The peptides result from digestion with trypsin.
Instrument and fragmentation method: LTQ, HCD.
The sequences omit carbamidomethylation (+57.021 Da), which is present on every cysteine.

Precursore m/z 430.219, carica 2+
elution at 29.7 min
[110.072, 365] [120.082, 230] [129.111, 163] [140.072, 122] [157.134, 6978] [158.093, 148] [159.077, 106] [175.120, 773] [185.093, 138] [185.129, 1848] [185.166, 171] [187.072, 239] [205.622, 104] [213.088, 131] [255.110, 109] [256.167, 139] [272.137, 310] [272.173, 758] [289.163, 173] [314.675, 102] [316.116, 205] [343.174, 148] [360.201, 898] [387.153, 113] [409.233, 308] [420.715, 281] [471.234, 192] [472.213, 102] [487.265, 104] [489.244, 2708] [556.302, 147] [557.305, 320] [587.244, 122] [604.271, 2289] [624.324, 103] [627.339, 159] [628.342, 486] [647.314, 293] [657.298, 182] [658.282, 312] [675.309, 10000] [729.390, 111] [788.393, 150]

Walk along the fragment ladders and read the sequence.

Neutral precursor mass: 858.423 Da, from m/z 430.219 at charge 2+.

We read the y series from the C-terminus, starting from water plus a proton (19.018):
y1 175.120: +156.102 = R
y2 289.163: +114.043 = N
y3 360.201: +71.038 = A
y4 489.244: +129.043 = E
y5 604.271: +115.027 = D
y6 675.309: +71.038 = A
y7 788.393: +113.084 = L/I
The whole peptide (MH+) lies 71.04 above the last y ion, matching A

Beginning at a proton (1.007), read the b ions from the N-terminus:
b2 185.129: +184.122 = a gap, perhaps A + L/I
b3 256.167: +71.038 = A

AIADEANR matches; calculated mass 858.420 Da. Telling L from I takes more than these masses.

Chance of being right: 99%
Fragment assignments:
m/z 157.13: a2
m/z 158.09: y1-NH3
m/z 159.08: internal-AD-CO
m/z 175.12: y1
m/z 185.13: b2
m/z 187.07: internal-AD
m/z 256.17: b3
m/z 272.14: y2-NH3
m/z 289.16: y2
m/z 316.12: internal-ADE
m/z 343.17: y3-NH3
m/z 360.20: y3
m/z 387.15: internal-ADEA
m/z 471.23: y4-H2O
m/z 472.21: y4-NH3
m/z 489.24: y4
m/z 587.24: y5-NH3
m/z 604.27: y5
m/z 657.30: y6-H2O
m/z 658.28: y6-NH3
m/z 675.31: y6
m/z 788.39: y7